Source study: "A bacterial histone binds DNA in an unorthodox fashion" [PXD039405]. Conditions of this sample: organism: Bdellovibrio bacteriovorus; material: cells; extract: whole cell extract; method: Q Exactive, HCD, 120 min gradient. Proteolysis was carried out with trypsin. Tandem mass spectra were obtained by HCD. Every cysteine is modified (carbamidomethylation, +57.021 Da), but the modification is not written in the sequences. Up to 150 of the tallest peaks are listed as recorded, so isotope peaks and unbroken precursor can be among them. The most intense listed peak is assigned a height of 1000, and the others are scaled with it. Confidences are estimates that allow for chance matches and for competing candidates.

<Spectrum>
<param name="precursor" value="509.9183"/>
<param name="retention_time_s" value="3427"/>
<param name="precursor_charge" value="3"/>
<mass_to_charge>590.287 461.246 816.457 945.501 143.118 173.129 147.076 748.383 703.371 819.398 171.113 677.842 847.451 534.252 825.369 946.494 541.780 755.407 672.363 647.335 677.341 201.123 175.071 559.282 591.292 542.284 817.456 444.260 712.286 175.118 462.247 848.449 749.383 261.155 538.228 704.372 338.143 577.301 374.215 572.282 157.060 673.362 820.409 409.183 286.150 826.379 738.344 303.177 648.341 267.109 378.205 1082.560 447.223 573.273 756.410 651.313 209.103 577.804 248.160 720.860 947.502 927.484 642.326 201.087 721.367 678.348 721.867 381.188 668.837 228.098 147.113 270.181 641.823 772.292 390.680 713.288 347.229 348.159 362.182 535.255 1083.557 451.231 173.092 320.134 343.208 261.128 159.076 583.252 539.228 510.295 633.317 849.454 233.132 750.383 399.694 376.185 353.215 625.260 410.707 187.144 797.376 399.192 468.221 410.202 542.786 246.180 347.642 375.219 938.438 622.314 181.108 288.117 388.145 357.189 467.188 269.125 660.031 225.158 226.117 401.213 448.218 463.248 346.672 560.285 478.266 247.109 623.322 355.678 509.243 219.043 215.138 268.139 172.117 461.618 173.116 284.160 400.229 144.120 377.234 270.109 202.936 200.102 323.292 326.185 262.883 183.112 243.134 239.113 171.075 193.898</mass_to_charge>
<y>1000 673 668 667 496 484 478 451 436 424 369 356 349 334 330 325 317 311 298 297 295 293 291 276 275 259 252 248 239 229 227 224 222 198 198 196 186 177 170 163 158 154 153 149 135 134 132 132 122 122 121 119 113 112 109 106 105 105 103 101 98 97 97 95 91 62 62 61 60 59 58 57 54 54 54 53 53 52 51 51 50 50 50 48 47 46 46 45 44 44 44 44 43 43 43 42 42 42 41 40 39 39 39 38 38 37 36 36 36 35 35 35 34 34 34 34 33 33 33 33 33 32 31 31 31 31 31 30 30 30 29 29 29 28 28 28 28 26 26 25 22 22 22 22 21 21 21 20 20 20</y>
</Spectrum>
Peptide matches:
  SSAEAHELIESAQR (0.99)
Formula: C62H102N20O25 | Precursor mass error: +0.4 ppm | Explained intensity: 55% | Bond coverage: 13 of 13 | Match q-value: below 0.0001 | Species: Bdellovibrio bacteriovorus
Assignments: 175.118 y1 +R, 303.177 y2 +Q, 374.215 y3 +A, 461.246 y4 +S, 590.287 y5 +E, 703.371 y6 +I, 816.457 y7 +L, 945.501 y8 +E, 1082.560 y9 +H, 541.780 y9^2+, 577.301 y10^2+ +A, 641.823 y11^2+ +E, 677.341 y12^2+ +A, 720.860 y13^2+ +S, 175.071 b2 +SS, 583.252 b6, 712.286 b7 +E, 825.369 b8 +L, 534.252 b10^2+ +IE, 286.150 y2-NH3, 357.189 y3-NH3, 572.282 y5-H2O, 927.484 y8-H2O, 633.317 y11-NH3^2+, 668.837 y12-NH3^2+, 157.060 b2-H2O, 228.098 b3-H2O, 347.642 b7-H2O^2+, 147.076 a2, 797.376 a8, 159.076 internal-SA, 173.092 internal-AE-CO, 181.108 internal-AH-CO, 200.102 internal-AQ, 201.087 internal-AE, 209.103 internal-AH, 215.138 internal-EL-CO, 239.113 internal-HE-CO, 243.134 internal-EL, 267.109 internal-HE, 270.109 internal-SAE-H2O, 288.117 internal-SAE, 320.134 internal-EAH-H2O, 338.143 internal-EAH, 409.183 internal-AEAH, 451.231 internal-AHEL, 467.188 internal-EAHE, 375.219 y3 13C, 462.247 y4 13C, 463.248 y4 13C2, 542.284 y9^2+ 13C, 542.786 y9^2+ 13C2, 577.804 y10^2+ 13C, 591.292 y5 13C, 677.842 y12^2+ 13C, 678.348 y12^2+ 13C2, 704.372 y6 13C, 713.288 b7 13C, 721.367 y13^2+ 13C, 721.867 y13^2+ 13C2, 817.456 y7 13C, 826.379 b8 13C, 1083.557 y9 13C